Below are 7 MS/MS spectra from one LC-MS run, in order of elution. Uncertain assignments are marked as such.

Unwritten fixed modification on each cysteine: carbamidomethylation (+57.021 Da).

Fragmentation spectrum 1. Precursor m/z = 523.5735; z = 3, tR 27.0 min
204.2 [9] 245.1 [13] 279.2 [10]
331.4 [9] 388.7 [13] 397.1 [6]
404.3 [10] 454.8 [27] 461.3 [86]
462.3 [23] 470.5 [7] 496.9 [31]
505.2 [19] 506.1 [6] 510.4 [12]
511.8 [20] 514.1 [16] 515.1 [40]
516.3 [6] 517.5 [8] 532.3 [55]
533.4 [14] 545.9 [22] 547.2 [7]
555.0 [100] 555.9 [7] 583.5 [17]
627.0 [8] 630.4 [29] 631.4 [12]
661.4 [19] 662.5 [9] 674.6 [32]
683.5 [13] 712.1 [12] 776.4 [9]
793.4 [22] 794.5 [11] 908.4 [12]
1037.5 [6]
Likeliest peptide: HFMVDYDEAGSIGK - almost certain
Modified residues: none; Error: +0.6 ppm; Bonds covered: 9 of 13; Protein: Glycine--tRNA ligase (glyQS, A0AAC9QTM0); Order taken from the database: H1-D5
Ion assignments: 555.0 [b9 2+] | 461.3 [y5] | 532.3 [y6] | 674.6 [b12-H2O 2+] | 630.4 [b5] | 454.8 [b7 2+] | 462.3 [y5 M+1] | 793.4 [b6] | 545.9 [b9-H2O 2+] | 661.4 [y7] | 583.5 [b10 2+] | 533.4 [y6 M+1] | 683.5 [b12 2+] | 388.7 [y8 2+] | 712.1 [b13 2+] | 908.4 [b7] | 631.4 [b5 M+1] | 510.4 [b8-H2O 2+] | 794.5 [b6 M+1] | 404.3 [y4] | 662.5 [y7 M+1] | 204.2 [y2] | 776.4 [y8] | 331.4 [y7 2+] | 627.0 [b11 2+] | 517.5 [parent-H2O 3+] | 470.5 [y9 2+] | 397.1 [b6 2+]

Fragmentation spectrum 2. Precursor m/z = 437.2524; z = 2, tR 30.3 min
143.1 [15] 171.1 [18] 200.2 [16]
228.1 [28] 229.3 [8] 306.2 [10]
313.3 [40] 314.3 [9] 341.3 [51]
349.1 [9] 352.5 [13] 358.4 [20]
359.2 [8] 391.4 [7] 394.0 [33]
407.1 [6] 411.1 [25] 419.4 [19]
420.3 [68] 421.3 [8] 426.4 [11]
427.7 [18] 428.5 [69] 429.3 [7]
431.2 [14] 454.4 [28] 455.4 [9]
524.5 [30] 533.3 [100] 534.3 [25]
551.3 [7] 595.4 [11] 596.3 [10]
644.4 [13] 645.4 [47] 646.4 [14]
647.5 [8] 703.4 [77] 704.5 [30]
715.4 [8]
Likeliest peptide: GLGLLNMR - almost certain
Modified residues: none; Error: +0.0 ppm; Bonds covered: 5 of 7; Protein: Cobyric acid synthase (cobQ, A0ABT5UPP0); Order taken from the database: G1-L2, M7-R8
Ion assignments: 533.3 [y4] | 703.4 [y6] | 428.5 [parent-H2O 2+] | 420.3 [y3] | 341.3 [b4] | 704.5 [y6 M+1] | 228.1 [b3] | 454.4 [b5] | 534.3 [y4 M+1] | 171.1 [b2] | 200.2 [a3] | 143.1 [a2] | 646.4 [y5] | 352.5 [y6 2+] | 306.2 [y2] | 455.4 [b5 M+1] | 421.3 [y3 M+1] | 551.3 [b6-NH3]

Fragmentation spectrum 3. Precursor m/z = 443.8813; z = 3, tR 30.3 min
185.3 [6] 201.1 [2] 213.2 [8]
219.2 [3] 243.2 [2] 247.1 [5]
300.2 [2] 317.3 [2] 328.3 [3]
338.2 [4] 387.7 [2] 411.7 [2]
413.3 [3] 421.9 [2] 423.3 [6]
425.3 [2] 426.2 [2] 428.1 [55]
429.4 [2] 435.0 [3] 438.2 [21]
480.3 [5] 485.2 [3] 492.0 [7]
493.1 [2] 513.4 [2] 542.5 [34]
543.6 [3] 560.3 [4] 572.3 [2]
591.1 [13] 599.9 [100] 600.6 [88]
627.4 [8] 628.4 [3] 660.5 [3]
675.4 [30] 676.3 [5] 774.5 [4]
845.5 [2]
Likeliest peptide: MDTHAFFYGLK - almost certain
Modified residues: none; Error: -0.2 ppm; Bonds covered: 8 of 10; Order taken from the database: G9-K11
Ion assignments: 599.9 [y10 2+] | 542.5 [y9 2+] | 438.2 [parent-H2O 3+] | 591.1 [y10-H2O 2+] | 627.4 [y5] | 492.0 [y8 2+] | 423.3 [y7 2+] | 480.3 [y4] | 247.1 [b2] | 774.5 [y6] | 219.2 [a2] | 628.4 [y5 M+1] | 485.2 [b4] | 845.5 [y7] | 317.3 [y3]

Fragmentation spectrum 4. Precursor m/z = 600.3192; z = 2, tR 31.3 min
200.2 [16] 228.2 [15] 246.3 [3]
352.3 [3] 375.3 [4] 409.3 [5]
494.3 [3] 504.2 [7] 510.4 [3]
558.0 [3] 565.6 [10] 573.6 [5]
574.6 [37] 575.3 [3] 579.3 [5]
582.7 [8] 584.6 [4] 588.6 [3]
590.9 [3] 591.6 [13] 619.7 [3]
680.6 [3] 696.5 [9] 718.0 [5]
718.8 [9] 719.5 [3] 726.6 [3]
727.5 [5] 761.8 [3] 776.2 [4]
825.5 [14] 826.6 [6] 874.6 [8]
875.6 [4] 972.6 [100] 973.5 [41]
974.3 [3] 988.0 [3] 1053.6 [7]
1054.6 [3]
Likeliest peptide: NIFEVSTYVK - almost certain
Modified residues: none; Error: +0.4 ppm; Bonds covered: 7 of 9; Order taken from the database: N1-I2, V5-S6
Ion assignments: 972.6 [y8] | 973.5 [y8 M+1] | 200.2 [a2] | 228.2 [b2] | 825.5 [y7] | 591.6 [parent-H2O 2+] | 696.5 [y6] | 504.2 [b4] | 1053.6 [b9] | 826.6 [y7 M+1] | 409.3 [y3] | 375.3 [b3] | 510.4 [y4] | 246.3 [y2] | 1054.6 [b9 M+1]

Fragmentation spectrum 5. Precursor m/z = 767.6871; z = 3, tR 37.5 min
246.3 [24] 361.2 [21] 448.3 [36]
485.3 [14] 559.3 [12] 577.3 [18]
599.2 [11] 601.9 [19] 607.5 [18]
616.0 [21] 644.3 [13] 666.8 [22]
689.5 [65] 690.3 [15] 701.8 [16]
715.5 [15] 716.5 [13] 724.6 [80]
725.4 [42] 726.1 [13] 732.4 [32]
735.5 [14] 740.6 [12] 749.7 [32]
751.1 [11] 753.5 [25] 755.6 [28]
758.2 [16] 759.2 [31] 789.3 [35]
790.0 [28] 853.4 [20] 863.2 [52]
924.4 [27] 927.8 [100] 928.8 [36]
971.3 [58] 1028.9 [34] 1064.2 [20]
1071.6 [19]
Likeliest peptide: TDEGGESKLEALFAEFESDAR - almost certain
Modified residues: none; Error: -2.2 ppm; Bonds covered: 10 of 20; Protein: Uncharacterized protein (B2M23_00040, A0AAC9QQV0); Order taken from the database: T1-K8, L9-L12
Ion assignments: 927.8 [b17 2+] | 724.6 [y6] | 689.5 [b13 2+] | 971.3 [b18 2+] | 863.2 [b16 2+] | 448.3 [y4] | 789.3 [b15 2+] | 1028.9 [b19 2+] | 749.7 [y13 2+] | 924.4 [y8] | 246.3 [y2] | 616.0 [b12 2+] | 361.2 [y3] | 853.4 [y7] | 1064.2 [b20 2+] | 1071.6 [y9] | 577.3 [y5] | 740.6 [y13-H2O 2+] | 559.3 [b11 2+ or y5-H2O]

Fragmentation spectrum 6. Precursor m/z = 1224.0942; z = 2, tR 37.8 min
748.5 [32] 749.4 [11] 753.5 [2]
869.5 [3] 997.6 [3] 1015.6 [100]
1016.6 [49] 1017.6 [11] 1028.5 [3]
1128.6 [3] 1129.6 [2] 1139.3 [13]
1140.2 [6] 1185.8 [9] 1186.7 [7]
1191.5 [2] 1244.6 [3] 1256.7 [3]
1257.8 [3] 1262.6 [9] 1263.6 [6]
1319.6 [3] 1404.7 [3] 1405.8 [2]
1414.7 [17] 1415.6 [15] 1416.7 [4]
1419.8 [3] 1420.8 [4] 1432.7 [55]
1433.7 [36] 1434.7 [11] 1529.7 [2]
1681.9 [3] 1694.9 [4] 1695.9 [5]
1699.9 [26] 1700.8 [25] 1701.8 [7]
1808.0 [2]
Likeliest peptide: GLPDEQICDYAGIPGIPEFLDK - highly likely
Modified residues: only the fixed ones; Error: +0.5 ppm; Bonds covered: 10 of 21; Order taken from the database: G1-L2, P3-Q6, C8-D9, G15-I16, P17-K22
Ion assignments: 1015.6 [y9] | 1432.7 [b13] | 1016.6 [y9 M+1] | 1433.7 [b13 M+1] | 748.5 [y6] | 1699.9 [b16] | 1700.8 [b16 M+1] | 1414.7 [b13-H2O] | 1139.3 [y20 2+] | 749.4 [y6 M+1] | 1262.6 [b11] | 1185.8 [y11] | 1186.7 [y11 M+1] | 1263.6 [b11 M+1] | 1695.9 [y15 M+1] | 1694.9 [y15] | 1319.6 [b12] | 1419.8 [y13] | 1256.7 [y12] | 1244.6 [b11-H2O] | 1404.7 [a13] | 1128.6 [y10] | 1028.5 [b9] | 997.6 [y9-H2O] | 1257.8 [y12 M+1] | 1681.9 [b16-H2O] | 1529.7 [b14] | 753.5 [b7] | 1191.5 [b10] | 1808.0 [y16] | 1129.6 [y10 M+1]

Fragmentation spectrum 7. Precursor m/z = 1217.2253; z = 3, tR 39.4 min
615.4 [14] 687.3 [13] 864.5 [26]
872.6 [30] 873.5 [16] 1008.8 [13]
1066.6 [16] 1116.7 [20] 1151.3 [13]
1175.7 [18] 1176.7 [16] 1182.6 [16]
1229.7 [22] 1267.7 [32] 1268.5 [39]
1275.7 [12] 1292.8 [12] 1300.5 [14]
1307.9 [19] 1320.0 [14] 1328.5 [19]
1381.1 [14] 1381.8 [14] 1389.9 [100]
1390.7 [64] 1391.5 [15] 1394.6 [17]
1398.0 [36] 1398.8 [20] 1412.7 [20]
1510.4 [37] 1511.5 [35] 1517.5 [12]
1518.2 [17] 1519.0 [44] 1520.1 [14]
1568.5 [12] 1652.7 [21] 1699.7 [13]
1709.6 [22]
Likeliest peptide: LAEAGM(+15.99)LGIPFPEEYGGAGMDNLAYAMCVEEISK - about even
Ion assignments: 1389.9 [y25 2+] | 1267.7 [y23 2+] | 872.6 [b9] | 864.5 [y7] | 1229.7 [y10] | 1652.7 [b31 2+] | 1116.7 [b11] | 1328.5 [b26 2+] | 1175.7 [b23 2+] | 1066.6 [y9] | 873.5 [b9 M+1] | 615.4 [y10 2+] | 1008.8 [y19 2+] | 1292.8 [b25 2+]

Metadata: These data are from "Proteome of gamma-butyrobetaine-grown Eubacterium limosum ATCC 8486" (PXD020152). Sample source (organism): Eubacterium limosum. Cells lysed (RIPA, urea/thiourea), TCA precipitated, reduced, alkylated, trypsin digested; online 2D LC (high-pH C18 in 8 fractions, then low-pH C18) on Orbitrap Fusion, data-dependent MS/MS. Experimental condition: strain: ATCC 8486; genome: CP019962.1; material: cells; treatment: gamma-butyrobetaine as growth substrate; dose: 50 mM; medium: defined anaerobic low salt medium. Enzyme used for proteolysis: trypsin. Instrument: Orbitrap Fusion. The fragment scans are low resolution (about ±0.5 m/z).